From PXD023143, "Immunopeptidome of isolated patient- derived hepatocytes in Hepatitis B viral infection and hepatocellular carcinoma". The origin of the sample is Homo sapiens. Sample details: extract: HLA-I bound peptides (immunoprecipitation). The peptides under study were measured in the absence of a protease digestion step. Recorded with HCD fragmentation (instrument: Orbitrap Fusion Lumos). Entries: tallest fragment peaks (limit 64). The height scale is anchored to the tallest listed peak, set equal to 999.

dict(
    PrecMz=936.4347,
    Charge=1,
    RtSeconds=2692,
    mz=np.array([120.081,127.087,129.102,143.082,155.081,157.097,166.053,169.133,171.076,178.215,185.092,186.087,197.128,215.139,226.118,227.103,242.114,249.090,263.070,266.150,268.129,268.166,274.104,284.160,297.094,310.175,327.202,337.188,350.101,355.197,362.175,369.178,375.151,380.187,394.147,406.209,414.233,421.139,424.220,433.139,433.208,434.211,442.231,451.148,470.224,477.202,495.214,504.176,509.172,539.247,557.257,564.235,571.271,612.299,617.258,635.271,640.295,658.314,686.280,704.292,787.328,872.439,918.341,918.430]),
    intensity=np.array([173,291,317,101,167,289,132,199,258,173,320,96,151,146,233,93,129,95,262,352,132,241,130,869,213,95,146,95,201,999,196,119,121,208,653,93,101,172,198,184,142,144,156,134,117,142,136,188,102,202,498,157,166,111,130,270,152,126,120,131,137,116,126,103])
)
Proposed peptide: SPVASDM[Oxidation]TL - 0.99
Mods: oxidation on M7 | Error: +0.5 ppm | Backbone bonds with an ion: 6 of 8 | Protein: E3 ubiquitin-protein ligase UBR2 (UBR2, Q8IWV8) | Measured neutral mass: 935.427 Da | Order not fixed by the main ion series: S1-P2, T8-L9
Ions assigned: 380.19 y3+, 495.21 y4+, 185.09 b2+, 284.16 b3+, 355.20 b4+, 442.23 b5+, 557.26 b6+, 704.29 b7+, 215.14 y2-H2O+, 362.18 y3-H2O+, 477.20 y4-H2O+, 564.24 y5-H2O+, 635.27 y6-H2O+, 337.19 b4-H2O+, 424.22 b5-H2O+, 539.25 b6-H2O+, 640.30 b7-CH4SO+, 686.28 b7-H2O+, 787.33 b8-H2O+, 157.10 a2+, 327.20 a4+, 414.23 a5+, 872.44 precursor-CH4SO+, 918.43 precursor-H2O+, 268.17 internal PVA, 274.10 internal ASD, 350.10 internal SDM[Oxidation], 421.14 internal ASDM[Oxidation], 451.15 internal SDM[Oxidation]T, 470.22 internal PVASD, 617.26 internal PVASDM[Oxidation]